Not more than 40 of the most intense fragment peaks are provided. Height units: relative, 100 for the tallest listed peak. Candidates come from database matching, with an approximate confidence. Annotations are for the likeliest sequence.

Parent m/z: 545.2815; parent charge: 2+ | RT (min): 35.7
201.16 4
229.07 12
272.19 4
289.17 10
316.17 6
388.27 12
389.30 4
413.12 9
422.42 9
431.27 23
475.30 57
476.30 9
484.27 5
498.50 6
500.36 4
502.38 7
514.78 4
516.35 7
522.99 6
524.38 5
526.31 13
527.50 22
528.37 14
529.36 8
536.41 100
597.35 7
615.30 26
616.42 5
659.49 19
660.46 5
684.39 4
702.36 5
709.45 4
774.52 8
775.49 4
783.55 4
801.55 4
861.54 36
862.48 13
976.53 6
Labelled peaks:
201.16,a(2)
229.07,b(2)
272.19,y(2)-NH3
289.17,y(2)
316.17,b(3)
388.27,y(3)
389.30,y(3) iso1
413.12,b(4)-H2O
422.42,y(8)-H2O^2+
431.27,b(4)
475.30,y(4)
476.30,y(4) iso1
516.35,a(5)
526.31,b(5)-H2O
536.41,precursor-H2O^2+
597.35,b(6)-H2O
615.30,b(6)
616.42,b(6) iso1
659.49,y(6)
660.46,y(6) iso1
684.39,b(7)-H2O
702.36,b(7)
774.52,y(7)
775.49,y(7) iso1
783.55,b(8)-H2O
801.55,b(8)
861.54,y(8)
862.48,y(8) iso1
976.53,y(9)
Interpretation: LDSDLASVNR (99%)
Mods: none
Chemical formula: C44H76N14O18
Theoretical neutral mass: 1088.5462 Da
Explained intensity: 83%
Bond coverage: 7 of 9
Observed mass: 1088.548 Da

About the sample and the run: The sample material stems from Clostridioides difficile 050-P50-2011. The study examines how Clostridioides difficile adapts to iron limitation and what role the ferric uptake regulator Fur plays, using transcriptomics, proteomics and metabolomics. Wild type and a fur mutant were grown in minimal medium with low (0.2 µM) or high (15 µM) iron and harvested in exponential phase. Cells lysed by sonication in urea/thiourea/CHAPS buffer, acetone precipitation, SDS-PAGE with lanes cut into 10 slices, in-gel trypsin digestion; nanoLC (self-packed C18, 80 min acetic acid/acetonitrile gradient) on an Orbitrap Elite. Protease for the digest: trypsin. The instrument in this experiment was LTQ Orbitrap Elite; ions were fragmented by CID. Fragment m/z values are accurate only to about 0.5.